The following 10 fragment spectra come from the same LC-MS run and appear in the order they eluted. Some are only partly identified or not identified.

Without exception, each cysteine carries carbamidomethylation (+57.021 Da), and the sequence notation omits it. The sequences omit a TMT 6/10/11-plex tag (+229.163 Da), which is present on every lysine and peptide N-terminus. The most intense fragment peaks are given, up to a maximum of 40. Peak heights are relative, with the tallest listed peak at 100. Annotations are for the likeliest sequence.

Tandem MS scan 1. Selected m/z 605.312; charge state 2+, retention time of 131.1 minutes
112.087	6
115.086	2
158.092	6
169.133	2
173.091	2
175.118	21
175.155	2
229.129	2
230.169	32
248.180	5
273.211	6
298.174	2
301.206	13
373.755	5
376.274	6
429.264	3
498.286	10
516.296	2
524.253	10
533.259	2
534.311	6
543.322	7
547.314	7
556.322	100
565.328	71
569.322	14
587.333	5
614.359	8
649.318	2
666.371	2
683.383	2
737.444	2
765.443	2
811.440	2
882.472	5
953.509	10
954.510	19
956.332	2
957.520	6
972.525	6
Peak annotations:
- 175.118: y1
- 543.322: y5
- 614.359: y6
- 301.206: b1
- 429.264: b2
- 158.092: y1-NH3
- 229.129: y2-NH3
- 683.383: y7-H3PO4
- 811.440: y8-H3PO4
- 498.286: b3-H3PO4
- 569.322: b4-H3PO4
- 666.371: b5-H3PO4
- 765.443: b6-H3PO4
- 273.211: a1
- 556.322: precursor-H3PO4(2+)
- 173.091: int TA
- 298.174: int PVT
- 112.087: imm R-NH3
- 230.169: cleaved tag
Candidate: AQS(+79.97)APVTAR (firm, 99%)
Formula: C45[13C]4H86N14[15N]O18P | Theoretical neutral mass: 1208.6117 Da | Residues the ladder does not order: P5-A8

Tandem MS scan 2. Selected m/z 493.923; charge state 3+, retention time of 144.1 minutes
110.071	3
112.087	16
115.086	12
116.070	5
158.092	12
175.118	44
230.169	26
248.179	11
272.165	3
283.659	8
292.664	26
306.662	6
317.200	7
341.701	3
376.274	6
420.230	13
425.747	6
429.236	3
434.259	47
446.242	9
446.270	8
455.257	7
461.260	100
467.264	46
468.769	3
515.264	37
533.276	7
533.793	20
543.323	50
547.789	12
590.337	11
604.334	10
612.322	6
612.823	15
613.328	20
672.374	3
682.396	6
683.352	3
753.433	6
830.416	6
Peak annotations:
- 175.118: y1
- 446.270: y4
- 543.323: y5
- 272.165: y5(2+)
- 434.259: y8(2+)
- 317.200: b1
- 446.242: b2
- 158.092: y1-NH3
- 682.396: y6-NH3
- 341.701: y6-NH3(2+)
- 753.433: y7-NH3
- 425.747: y8-NH3(2+)
- 468.769: y9-H3PO4(2+)
- 515.264: b3-H3PO4
- 683.352: b5-H3PO4
- 420.230: b6-H3PO4(2+)
- 547.789: b9-H3PO4(2+)
- 604.334: b10-H3PO4(2+)
- 461.260: precursor-H3PO4(3+)
- 112.087: imm R-NH3
- 230.169: cleaved tag
Candidate: SES(+79.97)PARPSALR (firm, 99%)
Formula: C56[13C]4H104N18[15N]O22P | Theoretical neutral mass: 1478.7445 Da | Residues the ladder does not order: P4-R6, S8-L10

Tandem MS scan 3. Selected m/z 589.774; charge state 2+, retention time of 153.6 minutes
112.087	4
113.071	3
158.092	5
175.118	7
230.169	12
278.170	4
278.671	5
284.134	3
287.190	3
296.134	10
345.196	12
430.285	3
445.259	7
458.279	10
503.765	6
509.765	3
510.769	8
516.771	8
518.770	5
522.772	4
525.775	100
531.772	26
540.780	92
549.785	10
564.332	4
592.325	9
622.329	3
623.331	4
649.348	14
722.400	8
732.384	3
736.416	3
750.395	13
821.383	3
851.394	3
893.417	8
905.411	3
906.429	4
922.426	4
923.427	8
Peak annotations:
- 175.118: y1
- 287.190: b1
- 445.259: b3
- 592.325: b4
- 649.348: b5
- 750.395: b6
- 158.092: y1-NH3
- 732.384: b6-H2O
- 564.332: a4
- 722.400: a6
- 540.780: precursor-H3PO4(2+)
- 112.087: imm R-NH3
- 230.169: cleaved tag
Candidate: GTGFGTSS(+79.97)R (fair, 70%); GTGFGTS(+79.97)SR (speculative, 25%); GTGFGT(+79.97)SSR (speculative, 5%)
Same sequence; the site is what is uncertain.

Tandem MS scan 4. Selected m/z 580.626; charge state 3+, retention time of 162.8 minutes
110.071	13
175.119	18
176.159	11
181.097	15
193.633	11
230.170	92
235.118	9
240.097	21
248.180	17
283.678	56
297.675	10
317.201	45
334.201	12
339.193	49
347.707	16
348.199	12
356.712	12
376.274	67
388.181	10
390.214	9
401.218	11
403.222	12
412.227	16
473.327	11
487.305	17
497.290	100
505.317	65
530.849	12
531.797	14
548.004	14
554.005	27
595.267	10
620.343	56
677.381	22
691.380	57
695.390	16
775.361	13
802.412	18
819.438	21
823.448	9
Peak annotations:
- 376.274: y1
- 505.317: y2
- 620.343: y3
- 691.380: y4
- 819.438: y5
- 317.201: b1
- 595.267: b3
- 487.305: y2-H2O
- 802.412: y5-NH3
- 401.218: y5-H2O(2+)
- 497.290: b3-H3PO4
- 695.390: b5-H3PO4
- 775.361: b5-H2O
- 823.448: b6-H3PO4
- 230.170: cleaved tag
Candidate: SPT(+79.97)PTQQADEK (firm, 98%)
Formula: C65[13C]8H121N16[15N]2O28P | Theoretical neutral mass: 1738.8544 Da | Residues the ladder does not order: P2-T3, P4-Q6

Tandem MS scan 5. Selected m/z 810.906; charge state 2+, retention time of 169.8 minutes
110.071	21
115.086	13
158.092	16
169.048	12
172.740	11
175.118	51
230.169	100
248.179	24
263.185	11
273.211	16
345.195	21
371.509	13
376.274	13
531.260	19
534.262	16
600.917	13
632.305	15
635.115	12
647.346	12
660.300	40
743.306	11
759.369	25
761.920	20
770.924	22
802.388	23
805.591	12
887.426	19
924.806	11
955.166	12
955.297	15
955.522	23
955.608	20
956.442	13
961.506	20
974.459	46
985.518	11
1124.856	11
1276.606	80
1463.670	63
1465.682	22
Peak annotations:
- 175.118: y1
- 534.262: y5
- 647.346: y6
- 961.506: y9
- 1276.606: y12
- 345.195: b1
- 531.260: b3
- 660.300: b4
- 759.369: b5
- 887.426: b6
- 974.459: b7
- 158.092: y1-NH3
- 956.442: b7-H2O
- 632.305: a4
- 802.388: precursor-NH3(2+)
- 230.169: cleaved tag
Candidate: DGEEVQSISTGNR (firm, 99%)
Formula: C62[13C]4H110N19[15N]O27 | Theoretical neutral mass: 1619.7954 Da | Residues the ladder does not order: G2-E3, S9-N12

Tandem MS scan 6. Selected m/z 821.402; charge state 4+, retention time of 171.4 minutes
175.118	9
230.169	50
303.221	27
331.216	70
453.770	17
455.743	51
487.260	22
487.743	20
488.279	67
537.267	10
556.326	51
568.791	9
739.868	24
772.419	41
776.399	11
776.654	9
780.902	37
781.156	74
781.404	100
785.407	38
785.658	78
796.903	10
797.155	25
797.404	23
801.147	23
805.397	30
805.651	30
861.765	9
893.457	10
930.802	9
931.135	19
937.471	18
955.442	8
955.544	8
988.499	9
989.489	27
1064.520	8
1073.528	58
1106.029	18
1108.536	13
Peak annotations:
- 175.118: y1
- 487.260: y5
- 487.743: y9(2+)
- 331.216: b1
- 556.326: b4
- 453.770: b7(2+)
- 1073.528: b8
- 537.267: b8(2+)
- 455.743: y9-CH4SO(2+)
- 488.279: b8-H3PO4(2+)
- 989.489: b20-H2O(2+)
- 303.221: a1
- 796.903: precursor-H3PO4(4+)
- 805.397: precursor-CH4SO(4+)
- 230.169: cleaved tag
- 797.155: precursor-H3PO4(4+) isotope
- 797.404: precursor-H3PO4(4+) 2nd isotope
- 805.651: precursor-CH4SO(4+) isotope
Candidate: TPGAPPRS(+79.97)PAGTAAAGAPASSPEPSM(+15.99)RPGTGR (tentative, 60%); other (tentative, 40%)

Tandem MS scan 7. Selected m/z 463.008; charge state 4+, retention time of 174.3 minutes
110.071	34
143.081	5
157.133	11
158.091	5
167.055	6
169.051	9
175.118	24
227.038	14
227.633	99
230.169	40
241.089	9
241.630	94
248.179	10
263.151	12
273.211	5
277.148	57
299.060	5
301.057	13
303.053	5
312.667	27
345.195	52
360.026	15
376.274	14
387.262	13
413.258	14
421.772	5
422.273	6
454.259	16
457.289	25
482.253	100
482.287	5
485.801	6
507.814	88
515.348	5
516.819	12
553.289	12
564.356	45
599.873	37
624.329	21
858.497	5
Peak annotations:
- 175.118: y1
- 387.262: y4(2+)
- 345.195: b1
- 482.253: b2
- 241.630: b2(2+)
- 553.289: b3
- 277.148: b3(2+)
- 624.329: b4
- 312.667: b4(2+)
- 158.091: y1-NH3
- 515.348: y2-NH3
- 421.772: y5-H3PO4(2+)
- 457.289: y6-H3PO4(2+)
- 507.814: y7-H3PO4(2+)
- 564.356: y8-H3PO4(2+)
- 599.873: y9-H3PO4(2+)
- 454.259: a2
- 143.081: int AA
- 110.071: imm H
- 230.169: cleaved tag
Candidate: DHAALTAS(+79.97)IQKR (firm, 98%)
Formula: C71[13C]8H136N21[15N]2O25P | Theoretical neutral mass: 1848.0024 Da | Residues the ladder does not order: L5-S8, I9-K11

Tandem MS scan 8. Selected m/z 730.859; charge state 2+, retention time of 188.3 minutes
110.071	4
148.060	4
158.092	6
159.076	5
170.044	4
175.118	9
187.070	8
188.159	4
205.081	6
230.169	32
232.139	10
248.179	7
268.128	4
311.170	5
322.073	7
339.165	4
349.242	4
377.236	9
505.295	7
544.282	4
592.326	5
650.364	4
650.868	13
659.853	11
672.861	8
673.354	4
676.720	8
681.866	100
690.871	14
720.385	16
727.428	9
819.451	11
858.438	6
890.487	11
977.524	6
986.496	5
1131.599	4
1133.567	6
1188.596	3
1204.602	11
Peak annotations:
- 175.118: y1
- 232.139: y2
- 377.236: b1
- 505.295: b2
- 592.326: b3
- 720.385: b4
- 819.451: b5
- 890.487: b6
- 977.524: b7
- 158.092: y1-NH3
- 544.282: y6-H3PO4
- 858.438: y9-H3PO4
- 986.496: y10-H3PO4
- 1131.599: b9-H3PO4
- 349.242: a1
- 681.866: precursor-H3PO4(2+)
- 159.076: int AS
- 230.169: cleaved tag
Candidate: FQSQVASAT(+79.97)GR (tentative, 60%); FQSQVAS(+79.97)ATGR (tentative, 40%)
Same sequence; the site is what is uncertain.

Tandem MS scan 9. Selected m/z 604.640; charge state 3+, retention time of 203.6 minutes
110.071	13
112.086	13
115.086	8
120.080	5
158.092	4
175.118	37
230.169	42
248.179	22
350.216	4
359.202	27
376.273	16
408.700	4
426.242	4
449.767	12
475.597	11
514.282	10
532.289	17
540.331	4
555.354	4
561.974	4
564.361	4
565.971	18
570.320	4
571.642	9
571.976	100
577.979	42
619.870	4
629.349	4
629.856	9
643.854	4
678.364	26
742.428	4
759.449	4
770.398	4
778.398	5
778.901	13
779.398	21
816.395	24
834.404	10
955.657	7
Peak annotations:
- 175.118: y1
- 359.202: y3
- 532.289: b3
- 629.349: b4
- 742.428: b5
- 449.767: b6(2+)
- 570.320: b9(2+)
- 643.854: b10(2+)
- 158.092: y1-NH3
- 816.395: y8-H3PO4
- 408.700: y8-H3PO4(2+)
- 514.282: b3-H2O
- 678.364: b11-H3PO4(2+)
- 770.398: b13-H3PO4(2+)
- 571.976: precursor-H3PO4(3+)
- 112.086: imm R-NH3
- 120.080: imm F
- 230.169: cleaved tag
Candidate: NTSPLRPSGFS(+79.97)PSR (firm, 98%)
Formula: C72[13C]4H124N22[15N]O26P | Theoretical neutral mass: 1810.8930 Da | Residues the ladder does not order: N1-S3, P7-G9, P12-S13

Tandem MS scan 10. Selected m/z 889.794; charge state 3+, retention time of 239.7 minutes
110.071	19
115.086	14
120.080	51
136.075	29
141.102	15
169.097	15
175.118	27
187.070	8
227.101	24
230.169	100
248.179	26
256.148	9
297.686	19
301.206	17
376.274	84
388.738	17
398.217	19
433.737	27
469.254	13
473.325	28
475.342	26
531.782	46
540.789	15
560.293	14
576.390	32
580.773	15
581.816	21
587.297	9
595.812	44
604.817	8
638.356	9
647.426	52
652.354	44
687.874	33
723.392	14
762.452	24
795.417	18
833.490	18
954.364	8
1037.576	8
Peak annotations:
- 376.274: y1
- 475.342: y2
- 576.390: y3
- 647.426: y4
- 762.452: y5
- 833.490: y6
- 1037.576: y8
- 301.206: b1
- 297.686: b3(2+)
- 580.773: b9(2+)
- 388.738: b5-H3PO4(2+)
- 531.782: b9-H3PO4(2+)
- 560.293: b10-H3PO4(2+)
- 595.812: b11-H3PO4(2+)
- 652.354: b12-H3PO4(2+)
- 687.874: b13-H3PO4(2+)
- 723.392: b14-H3PO4(2+)
- 795.417: b16-H3PO4(2+)
- 187.070: int AD
- 110.071: imm H
- 120.080: imm F
- 230.169: cleaved tag
Candidate: AHRIS(+79.97)GGGDGALAASGFADATVK (firm, 99%)
Formula: C106[13C]8H186N31[15N]2O38P | Theoretical neutral mass: 2666.3583 Da | Residues the ladder does not order: H2-R3, I4-D9, G10-S15, G16-F17

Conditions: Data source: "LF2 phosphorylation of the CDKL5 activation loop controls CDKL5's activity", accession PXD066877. The specimen is from Chlamydomonas reinhardtii. The study asks how the kinase CDKL5 (LF5) is activated by LF2 and how its loss changes cilia in Chlamydomonas. Purified flagella from wild type and lf5 mutant cells, along with CDKL5 mutant and rescued strains, were compared by TMT-labelled proteomics and phosphoproteomics. Each run holds a TMT mix of several strains. Recorded for this sample: method: TMT 6-plex, Q Exactive Plus. Digestion was done with trypsin. Fragmentation was done with HCD.